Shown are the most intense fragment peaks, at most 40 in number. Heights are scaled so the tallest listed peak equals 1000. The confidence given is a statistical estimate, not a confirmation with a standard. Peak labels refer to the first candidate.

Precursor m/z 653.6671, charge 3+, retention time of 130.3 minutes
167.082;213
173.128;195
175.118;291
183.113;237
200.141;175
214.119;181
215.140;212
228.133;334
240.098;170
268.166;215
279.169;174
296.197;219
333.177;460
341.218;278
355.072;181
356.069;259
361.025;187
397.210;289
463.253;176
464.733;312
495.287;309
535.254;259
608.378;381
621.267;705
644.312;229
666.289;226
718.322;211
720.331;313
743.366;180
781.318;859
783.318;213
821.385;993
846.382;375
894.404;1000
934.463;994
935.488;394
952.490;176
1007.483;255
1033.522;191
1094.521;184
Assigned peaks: 333.177 -> y3; 535.254 -> y5; 666.289 -> y6; 781.318 -> y7; 894.404 -> y8; 1007.483 -> y9; 1094.521 -> y10; 228.133 -> b2; 341.218 -> b3; 495.287 -> b5; 608.378 -> b6; 935.488 -> b9-NH3; 200.141 -> a2; 268.166 -> IPG internal; 397.210 -> PGLE internal
Possible sequences:
1. QVIPGLEQSLLDMCVGEK	near certain
Formula: C84H143N21O28S2
Calculated mass: 1957.9853 Da
Intensity explained: 43%
Cleavages seen: 11 of 17
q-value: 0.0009
Source protein: peptidylprolyl isomerase (Fkbp11, A0A9J7FAH4)
Position in protein: 91-108
Organism: Cricetulus griseus

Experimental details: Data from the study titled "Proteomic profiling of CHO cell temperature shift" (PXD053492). Sample origin: Cricetulus griseus. Experimental condition: strain: CHO-K1 (monoclonal antibody producing); material: cells; medium: SFM-II; treatment: 37 °C (no shift). Digestion protease: trypsin. Note that the data were acquired on Orbitrap Eclipse with HCD fragmentation.